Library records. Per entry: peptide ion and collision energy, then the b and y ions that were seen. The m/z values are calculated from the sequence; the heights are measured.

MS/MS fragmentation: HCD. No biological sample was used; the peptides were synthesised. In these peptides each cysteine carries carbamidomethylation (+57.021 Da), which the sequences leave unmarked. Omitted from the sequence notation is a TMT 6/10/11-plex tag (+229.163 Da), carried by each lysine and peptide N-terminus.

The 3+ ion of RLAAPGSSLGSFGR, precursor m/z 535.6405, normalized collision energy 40
m/z 523.262: 100 = y5 / m/z 175.119: 81 = y1 / m/z 867.432: 39 = y9 / m/z 636.346: 37 = y6 /
m/z 485.288: 36 = b8(2+) / m/z 964.485: 31 = y10 / m/z 541.830: 30 = b9(2+) / m/z 723.378: 29 = y7 /
m/z 810.410: 22 = y8 / m/z 441.772: 20 = b7(2+) / m/z 193.639: 19 = b1(2+) / m/z 641.430: 18 = b4 /
m/z 398.256: 16 = b6(2+) / m/z 285.700: 15 = b3(2+) / m/z 466.241: 14 = y4 / m/z 321.218: 13 = b4(2+) /
m/z 613.856: 13 = b11(2+) / m/z 969.568: 13 = b8 / m/z 379.209: 12 = y3 / m/z 386.271: 9 = b1 /
m/z 882.536: 9 = b7 / m/z 1035.522: 9 = y11 / m/z 232.140: 8 = y2 / m/z 715.901: 8 = b13(2+) /
m/z 369.745: 6 = b5(2+) / m/z 795.504: 6 = b6 / m/z 482.746: 5 = y10(2+) / m/z 1106.559: 5 = y12 /
m/z 1219.643: 4 = y13

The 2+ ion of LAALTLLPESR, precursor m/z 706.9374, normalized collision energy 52
m/z 262.151: 100 = y2 / m/z 343.254: 85 = b1 / m/z 414.291: 80 = b2 / m/z 485.328: 79 = b3 /
m/z 175.119: 67 = y1 / m/z 598.413: 38 = b4 / m/z 699.460: 20 = b5 / m/z 488.246: 18 = y4 /
m/z 601.330: 4 = y5 / m/z 391.194: 2 = y3 / m/z 714.414: 2 = y6 / m/z 812.544: 2 = b6 /
m/z 815.462: 2 = y7 / m/z 1070.620: 1 = y10

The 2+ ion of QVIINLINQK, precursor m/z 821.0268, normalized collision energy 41
m/z 358.229: 100 = b1 / m/z 457.297: 82 = b2 / m/z 570.381: 57 = b3 / m/z 797.508: 37 = b5 /
m/z 618.377: 32 = y3 / m/z 376.276: 27 = y1 / m/z 683.465: 25 = b4 / m/z 910.592: 16 = b6 /
m/z 504.334: 14 = y2 / m/z 731.461: 13 = y4 / m/z 958.588: 11 = y6 / m/z 1071.672: 9 = y7 /
m/z 844.545: 8 = y5 / m/z 1023.676: 5 = b7 / m/z 1184.756: 4 = y8 / m/z 1137.719: 2 = b8

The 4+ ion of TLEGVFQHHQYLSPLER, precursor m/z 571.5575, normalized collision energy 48
m/z 630.366: 100 = b4 / m/z 175.119: 75 = y1 / m/z 331.218: 68 = b1 / m/z 444.302: 62 = b2 /
m/z 514.298: 55 = y4 / m/z 573.345: 49 = b3 / m/z 729.434: 39 = b5 / m/z 601.330: 38 = y5 /
m/z 417.246: 26 = y3 / m/z 1005.536: 24 = y8 / m/z 1004.561: 20 = b7 / m/z 877.478: 18 = y7 /
m/z 714.414: 16 = y6 / m/z 876.503: 14 = b6 / m/z 304.162: 13 = y2 / m/z 257.653: 10 = y4(2+) /
m/z 1142.595: 10 = y9 / m/z 1141.620: 6 = b8 / m/z 427.223: 5 = y10(3+) / m/z 639.843: 5 = b9(2+) /
m/z 703.873: 4 = b10(2+) / m/z 704.360: 2 = y11(2+) / m/z 1279.654: 1 = y10

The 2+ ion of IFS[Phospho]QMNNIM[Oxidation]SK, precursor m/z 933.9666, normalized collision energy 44
m/z 343.254: 100 = b1 / m/z 376.276: 94 = y1 / m/z 463.308: 42 = y2 / m/z 490.323: 28 = b2 /
m/z 837.470: 4 = y5 / m/z 951.513: 4 = y6

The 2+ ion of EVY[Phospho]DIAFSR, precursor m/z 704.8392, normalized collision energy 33
m/z 816.338: 100 = b4 / m/z 593.341: 99 = y5 / m/z 1000.459: 43 = b6 / m/z 175.119: 42 = y1 /
m/z 359.213: 37 = b1 / m/z 929.422: 34 = b5 / m/z 409.219: 27 = y3 / m/z 262.151: 23 = y2 /
m/z 480.257: 23 = y4 / m/z 458.281: 17 = b2 / m/z 1050.466: 17 = y8 / m/z 1147.527: 14 = b7 /
m/z 701.311: 9 = b3 / m/z 1234.559: 9 = b8 / m/z 951.397: 8 = y7 / m/z 708.367: 4 = y6

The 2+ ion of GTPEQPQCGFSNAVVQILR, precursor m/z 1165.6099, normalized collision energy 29
m/z 742.393: 100 = b5 / m/z 1588.826: 78 = y14 / m/z 388.239: 63 = b2 / m/z 614.335: 45 = b4 /
m/z 175.119: 26 = y1 / m/z 1942.980: 23 = y17 / m/z 971.994: 22 = y17(2+) / m/z 1363.715: 17 = y12 /
m/z 912.562: 15 = y8 / m/z 1203.684: 15 = y11 / m/z 628.414: 14 = y5 / m/z 967.505: 14 = b7 /
m/z 287.192: 12 = b1 / m/z 529.346: 11 = y4 / m/z 1716.885: 11 = y15 / m/z 999.595: 9 = y9 /
m/z 1127.535: 9 = b8 / m/z 1331.625: 9 = b10 / m/z 794.917: 8 = y14(2+) / m/z 1146.663: 8 = y10 /
m/z 401.287: 6 = y3 / m/z 727.482: 6 = y6 / m/z 1491.774: 6 = y13 / m/z 1702.806: 6 = b14 /
m/z 1801.874: 6 = b15 / m/z 288.203: 5 = y2 / m/z 1022.518: 5 = y18(2+)

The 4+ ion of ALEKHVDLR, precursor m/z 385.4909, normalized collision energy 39
m/z 288.203: 100 = y2 / m/z 450.800: 58 = b4(2+) / m/z 175.119: 25 = y1 / m/z 301.207: 22 = b1 /
m/z 403.230: 21 = y3 / m/z 414.291: 21 = b2 / m/z 543.334: 16 = b3 / m/z 502.298: 10 = y4 /
m/z 519.329: 7 = b5(2+) / m/z 320.182: 6 = y5(2+) / m/z 639.357: 4 = y5 / m/z 346.555: 3 = b5(3+) /
m/z 417.920: 3 = b7(3+) / m/z 332.877: 1 = y6(3+) / m/z 498.811: 1 = y6(2+) / m/z 563.333: 1 = y7(2+)

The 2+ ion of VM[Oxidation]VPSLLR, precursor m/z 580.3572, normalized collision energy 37
m/z 175.119: 100 = y1 / m/z 329.239: 48 = b1 / m/z 585.372: 42 = y5 / m/z 575.342: 30 = b3 /
m/z 759.427: 23 = b5 / m/z 872.511: 23 = b6 / m/z 476.274: 19 = b2 / m/z 684.440: 19 = y6 /
m/z 985.595: 8 = b7 / m/z 831.476: 7 = y7 / m/z 401.287: 5 = y3 / m/z 288.203: 4 = y2 /
m/z 416.241: 4 = y7(2+) / m/z 672.395: 2 = b4

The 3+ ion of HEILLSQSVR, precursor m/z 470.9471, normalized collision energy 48
m/z 496.272: 100 = b2 / m/z 367.229: 85 = b1 / m/z 175.119: 29 = y1 / m/z 576.310: 24 = y5 /
m/z 609.356: 20 = b3 / m/z 248.639: 11 = b2(2+) / m/z 689.394: 11 = y6 / m/z 361.219: 9 = y3 /
m/z 184.118: 7 = b1(2+) / m/z 489.278: 6 = y4 / m/z 274.187: 4 = y2 / m/z 802.478: 4 = y7 /
m/z 305.182: 3 = b3(2+) / m/z 345.201: 3 = y6(2+) / m/z 722.440: 3 = b4

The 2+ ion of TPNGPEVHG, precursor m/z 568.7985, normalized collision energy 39
m/z 213.098: 100 = y2 / m/z 825.430: 73 = b6 / m/z 599.335: 35 = b4 / m/z 331.218: 34 = b1 /
m/z 924.499: 24 = b7 / m/z 312.167: 11 = y3 / m/z 542.314: 11 = b3 / m/z 806.379: 6 = y8 /
m/z 531.282: 4 = b8(2+) / m/z 595.283: 4 = y6 / m/z 538.262: 2 = y5 / m/z 696.388: 2 = b5

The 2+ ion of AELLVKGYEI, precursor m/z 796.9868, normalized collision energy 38
m/z 430.250: 100 = b2 / m/z 656.418: 100 = b4 / m/z 543.334: 80 = b3 / m/z 731.440: 75 = b9(2+) /
m/z 556.876: 69 = b6(2+) / m/z 755.486: 63 = b5 / m/z 666.918: 52 = b8(2+) / m/z 301.207: 51 = b1 /
m/z 838.487: 50 = y5 / m/z 585.387: 42 = b7(2+) / m/z 937.556: 29 = y6 / m/z 1050.640: 21 = y7 /
m/z 1163.724: 13 = y8 / m/z 1292.766: 11 = y9 / m/z 261.145: 1 = y2